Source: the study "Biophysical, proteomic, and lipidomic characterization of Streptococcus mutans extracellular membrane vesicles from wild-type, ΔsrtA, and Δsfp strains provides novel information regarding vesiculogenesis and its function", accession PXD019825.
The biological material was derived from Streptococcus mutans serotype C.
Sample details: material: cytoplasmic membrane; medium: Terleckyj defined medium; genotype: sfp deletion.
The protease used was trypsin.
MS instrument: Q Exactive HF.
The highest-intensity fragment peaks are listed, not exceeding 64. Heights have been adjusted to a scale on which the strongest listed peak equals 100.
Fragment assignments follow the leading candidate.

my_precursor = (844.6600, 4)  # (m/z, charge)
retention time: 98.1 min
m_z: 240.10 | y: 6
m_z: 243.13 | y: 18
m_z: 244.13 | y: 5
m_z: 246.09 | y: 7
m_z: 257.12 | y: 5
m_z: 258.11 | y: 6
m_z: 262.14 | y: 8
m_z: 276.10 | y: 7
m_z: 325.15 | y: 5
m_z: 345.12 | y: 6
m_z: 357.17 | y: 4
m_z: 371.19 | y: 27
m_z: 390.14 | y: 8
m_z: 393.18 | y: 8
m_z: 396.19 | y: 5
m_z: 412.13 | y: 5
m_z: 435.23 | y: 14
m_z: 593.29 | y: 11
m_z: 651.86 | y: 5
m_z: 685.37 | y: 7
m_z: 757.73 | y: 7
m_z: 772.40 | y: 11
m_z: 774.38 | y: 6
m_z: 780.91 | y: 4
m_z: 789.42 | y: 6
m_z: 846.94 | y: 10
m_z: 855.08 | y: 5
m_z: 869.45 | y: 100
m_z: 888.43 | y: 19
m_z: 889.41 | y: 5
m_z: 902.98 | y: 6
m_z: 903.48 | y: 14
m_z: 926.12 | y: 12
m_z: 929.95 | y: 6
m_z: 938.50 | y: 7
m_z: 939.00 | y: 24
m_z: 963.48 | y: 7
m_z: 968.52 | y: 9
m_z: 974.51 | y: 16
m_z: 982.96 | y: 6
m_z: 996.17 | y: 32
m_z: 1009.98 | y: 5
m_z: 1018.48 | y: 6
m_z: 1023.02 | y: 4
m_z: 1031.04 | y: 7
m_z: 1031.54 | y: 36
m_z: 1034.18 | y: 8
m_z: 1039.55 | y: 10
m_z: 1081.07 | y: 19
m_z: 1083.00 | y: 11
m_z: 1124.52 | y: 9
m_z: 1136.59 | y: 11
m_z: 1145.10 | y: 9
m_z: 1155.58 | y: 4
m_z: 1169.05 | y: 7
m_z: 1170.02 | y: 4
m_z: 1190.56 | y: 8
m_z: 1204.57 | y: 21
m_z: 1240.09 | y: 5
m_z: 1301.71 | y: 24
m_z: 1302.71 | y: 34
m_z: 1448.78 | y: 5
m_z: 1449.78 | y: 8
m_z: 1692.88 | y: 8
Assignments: {"y5": 685.37, "y6 +S": 772.40, "y7 +P": 869.45, "y7++": 435.23, "y8 +V": 968.52, "y9 +A": 1039.55, "y16++": 889.41, "y20++": 1124.52, "y24+++": 888.43, "y25+++ +I": 926.12, "y27+++ +PL": 996.17, "y28+++ +N": 1034.18, "b3 +SGM": 276.10, "b4 +N": 390.14, "b18++": 982.96, "b19++ +A": 1018.48, "b20++ +E": 1083.00, "b22++ +TA": 1169.05, "b23++ +A": 1204.57, "int MN": 246.09}
Top candidate: SGMNPLITNSLVNRTDDNAETAAVPSYSFIR, carrying a sodium ion in place of a proton (+21.982 Da) at an undetermined site
Estimated probability: 0.40